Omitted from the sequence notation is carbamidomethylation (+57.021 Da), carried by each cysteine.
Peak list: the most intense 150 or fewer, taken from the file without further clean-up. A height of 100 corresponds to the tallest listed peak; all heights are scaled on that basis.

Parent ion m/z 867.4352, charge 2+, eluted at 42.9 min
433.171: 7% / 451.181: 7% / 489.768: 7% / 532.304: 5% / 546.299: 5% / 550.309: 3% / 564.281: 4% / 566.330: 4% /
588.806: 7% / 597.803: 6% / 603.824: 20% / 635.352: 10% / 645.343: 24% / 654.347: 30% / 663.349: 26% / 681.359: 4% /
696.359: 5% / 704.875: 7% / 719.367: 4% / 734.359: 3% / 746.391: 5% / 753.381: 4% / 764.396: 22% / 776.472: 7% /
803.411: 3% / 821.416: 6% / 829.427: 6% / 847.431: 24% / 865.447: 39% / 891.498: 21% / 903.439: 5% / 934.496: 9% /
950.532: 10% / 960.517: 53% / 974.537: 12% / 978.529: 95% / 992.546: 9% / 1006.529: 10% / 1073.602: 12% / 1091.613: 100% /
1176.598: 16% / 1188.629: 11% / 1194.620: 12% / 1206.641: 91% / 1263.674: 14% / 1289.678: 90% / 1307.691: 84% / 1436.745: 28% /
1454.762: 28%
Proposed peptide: LSDPLHTTIIDTFSSS 0.98
Modified residues: none; Formula: C76H120N18O28; Mass error: +2.2 ppm; Cleavages seen: 8 of 15; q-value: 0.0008; Measured neutral mass: 1732.856 Da; Termini: one end was not made by the enzyme
Peak assignments: 663.349 b6 | 764.396 b7 +T | 865.447 b8 +T | 978.529 b9 +I | 489.768 b9++ | 1091.613 b10 +I | 1206.641 b11 +D | 603.824 b11++ | 1307.691 b12 +T | 654.347 b12++ | 1454.762 b13 +F | 645.343 b6-H2O | 746.391 b7-H2O | 847.431 b8-H2O | 960.517 b9-H2O | 1073.602 b10-H2O | 1188.629 b11-H2O | 1289.678 b12-H2O | 1436.745 b13-H2O | 635.352 a6 | 950.532 a9 | 451.181 int. DTFS

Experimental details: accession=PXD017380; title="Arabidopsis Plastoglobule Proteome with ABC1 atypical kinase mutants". Species sampled: Arabidopsis thaliana. Experimental condition: strain: Col-0; time: 2.5 weeks growth; medium: soil, 16 hour photoperiod. Peptides were produced with trypsin as the protease. MS instrument: Q Exactive.